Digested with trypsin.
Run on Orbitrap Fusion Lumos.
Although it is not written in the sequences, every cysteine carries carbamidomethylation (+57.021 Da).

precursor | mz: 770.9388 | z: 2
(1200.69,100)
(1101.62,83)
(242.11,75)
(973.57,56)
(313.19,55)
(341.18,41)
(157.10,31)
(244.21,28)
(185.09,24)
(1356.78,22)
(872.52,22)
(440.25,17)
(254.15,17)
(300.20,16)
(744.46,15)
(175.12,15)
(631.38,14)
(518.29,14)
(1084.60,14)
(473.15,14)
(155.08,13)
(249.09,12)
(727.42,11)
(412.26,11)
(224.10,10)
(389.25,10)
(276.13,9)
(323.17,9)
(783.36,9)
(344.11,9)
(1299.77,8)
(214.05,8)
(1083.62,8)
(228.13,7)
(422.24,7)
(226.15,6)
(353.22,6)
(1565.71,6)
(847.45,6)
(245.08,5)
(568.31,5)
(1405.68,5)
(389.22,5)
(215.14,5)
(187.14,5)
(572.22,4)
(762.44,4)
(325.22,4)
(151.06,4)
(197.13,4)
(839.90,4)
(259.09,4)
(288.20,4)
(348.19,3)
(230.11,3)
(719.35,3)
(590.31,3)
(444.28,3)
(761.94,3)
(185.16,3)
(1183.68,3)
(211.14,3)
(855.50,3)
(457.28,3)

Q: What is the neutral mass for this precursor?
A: (m/z − 1.00728) × 2 = 1539.863 Da.

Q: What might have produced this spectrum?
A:
* SPGVVQTQLIETLR (0.99)

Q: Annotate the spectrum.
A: 155.08 -> int PG; 157.10 -> a2; 175.12 -> y1; 185.09 -> b2; 187.14 -> int TL-CO; 197.13 -> int TL-H2O; 215.14 -> int TL; 224.10 -> b3-H2O; 228.13 -> int VQ; 230.11 -> int QT; 242.11 -> b3; 254.15 -> int PGV; 288.20 -> y2; 313.19 -> a4; 323.17 -> b4-H2O; 341.18 -> b4; 353.22 -> int PGVV; 389.25 -> y3; 412.26 -> a5; 422.24 -> b5-H2O; 440.25 -> b5; 518.29 -> y4; 568.31 -> b6; 631.38 -> y5; 727.42 -> y13++; 744.46 -> y6; 761.94 -> prec-H2O++; 762.44 -> prec-H2O++ 13C; 855.50 -> y7-NH3; 872.52 -> y7; 973.57 -> y8; 1083.62 -> y9-H2O; 1084.60 -> y9-NH3; 1101.62 -> y9; 1200.69 -> y10; 1299.77 -> y11; 1356.78 -> y12

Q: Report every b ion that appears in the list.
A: b2, b3, b4, b5 and b6.

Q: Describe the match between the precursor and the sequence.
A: The expected m/z is 770.9383, making the error +0.6 ppm.

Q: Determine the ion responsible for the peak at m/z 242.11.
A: mz=242.11; ion=b3; description=the first 3 residues (SPG), charge 1+